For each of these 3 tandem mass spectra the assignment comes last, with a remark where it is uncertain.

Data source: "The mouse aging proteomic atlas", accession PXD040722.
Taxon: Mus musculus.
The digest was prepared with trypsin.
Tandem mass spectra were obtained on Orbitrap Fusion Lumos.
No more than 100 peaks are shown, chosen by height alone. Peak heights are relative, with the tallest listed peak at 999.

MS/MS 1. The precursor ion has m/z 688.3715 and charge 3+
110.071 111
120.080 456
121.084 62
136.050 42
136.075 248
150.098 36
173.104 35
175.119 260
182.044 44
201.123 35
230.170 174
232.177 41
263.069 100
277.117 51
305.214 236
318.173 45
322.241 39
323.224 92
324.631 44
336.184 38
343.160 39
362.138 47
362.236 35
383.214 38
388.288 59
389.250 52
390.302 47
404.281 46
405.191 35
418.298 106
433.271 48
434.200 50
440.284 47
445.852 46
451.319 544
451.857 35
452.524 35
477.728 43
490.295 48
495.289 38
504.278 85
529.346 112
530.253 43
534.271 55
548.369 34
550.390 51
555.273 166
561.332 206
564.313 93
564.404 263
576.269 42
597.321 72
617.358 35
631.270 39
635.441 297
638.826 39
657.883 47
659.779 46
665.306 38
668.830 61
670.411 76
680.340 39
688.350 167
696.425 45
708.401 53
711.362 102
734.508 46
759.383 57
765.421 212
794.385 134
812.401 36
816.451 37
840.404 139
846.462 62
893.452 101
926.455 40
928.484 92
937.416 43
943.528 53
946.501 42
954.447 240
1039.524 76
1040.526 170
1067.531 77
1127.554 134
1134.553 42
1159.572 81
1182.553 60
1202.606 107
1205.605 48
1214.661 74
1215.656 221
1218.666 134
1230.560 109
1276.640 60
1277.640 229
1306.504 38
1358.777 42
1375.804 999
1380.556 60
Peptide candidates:
  (+304.21)-W(+3.99)TDENIDM(+15.99)VALK(+304.21) 0.90
Modified residues: a TMTpro tag on the N-terminus, oxidation to kynurenine on W1, oxidation on M8 and a TMTpro tag on K12
Elemental formula: C78[13C]14H149N17[15N]4O29S
Share of listed intensity explained: 21%
Backbone bonds with an ion: 10 of 11
Precursor neutral mass: 2062.093 Da
Peak labels: 305.214 whole tag, 451.319 y1+, 495.289 b1+, 564.404 y2+, 635.441 y3+, 711.362 b3+, 734.508 y4+, 840.404 b4+, 926.455 a5+, 937.416 b5-NH3+, 954.447 b5+, 1067.531 b6+, 1182.553 b7+

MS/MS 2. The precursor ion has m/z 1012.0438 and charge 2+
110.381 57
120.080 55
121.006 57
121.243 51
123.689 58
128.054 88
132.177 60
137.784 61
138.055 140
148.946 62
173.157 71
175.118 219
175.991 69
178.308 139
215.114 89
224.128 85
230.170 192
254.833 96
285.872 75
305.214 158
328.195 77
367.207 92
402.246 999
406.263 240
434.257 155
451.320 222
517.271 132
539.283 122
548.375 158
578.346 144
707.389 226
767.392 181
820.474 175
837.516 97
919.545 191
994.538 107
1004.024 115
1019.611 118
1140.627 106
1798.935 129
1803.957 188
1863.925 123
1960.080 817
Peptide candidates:
  (+304.21)-TATEIVVQM(+15.99)AAAN(+0.98)GIGR 0.65
Precursor neutral mass: 2022.073 Da
Peak labels: 175.118 y1+, 215.114 y2-NH3+, 305.214 whole tag, 328.195 y3-NH3+, 402.246 y4+, 406.263 b1+, 517.271 y5+, 578.346 b3+, 707.389 b4+, 820.474 b5+, 919.545 b6+

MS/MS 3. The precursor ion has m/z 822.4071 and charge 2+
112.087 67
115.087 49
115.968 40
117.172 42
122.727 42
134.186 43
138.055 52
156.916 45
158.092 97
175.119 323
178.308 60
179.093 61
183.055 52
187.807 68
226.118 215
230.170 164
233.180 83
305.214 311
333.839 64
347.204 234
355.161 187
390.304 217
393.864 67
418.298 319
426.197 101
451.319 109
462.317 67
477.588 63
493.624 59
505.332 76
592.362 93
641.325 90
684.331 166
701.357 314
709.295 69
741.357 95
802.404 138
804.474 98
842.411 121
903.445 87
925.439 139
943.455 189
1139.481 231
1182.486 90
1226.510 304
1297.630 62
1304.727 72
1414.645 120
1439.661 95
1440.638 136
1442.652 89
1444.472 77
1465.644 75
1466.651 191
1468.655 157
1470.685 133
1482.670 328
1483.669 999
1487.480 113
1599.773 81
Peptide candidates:
  [+304.2071]-LSSC[+45.9877]TTPQEATR 0.90
Precursor neutral mass: 1642.800 Da
Peak labels: 112.087 R-NH3 immonium, 158.092 y1-NH3+, 175.119 y1+, 305.214 whole tag, 347.204 y3+, 355.161 int PQE, 390.304 a1+, 418.298 b1+, 426.197 int PQEA, 505.332 b2+, 592.362 b3+, 684.331 y6-NH3+, 701.357 y6+, 741.357 b4+, 802.404 y7+, 842.411 b5+, 903.445 y8+, 925.439 b6-H2O+, 943.455 b6+, 1139.481 y10+, 1226.510 y11+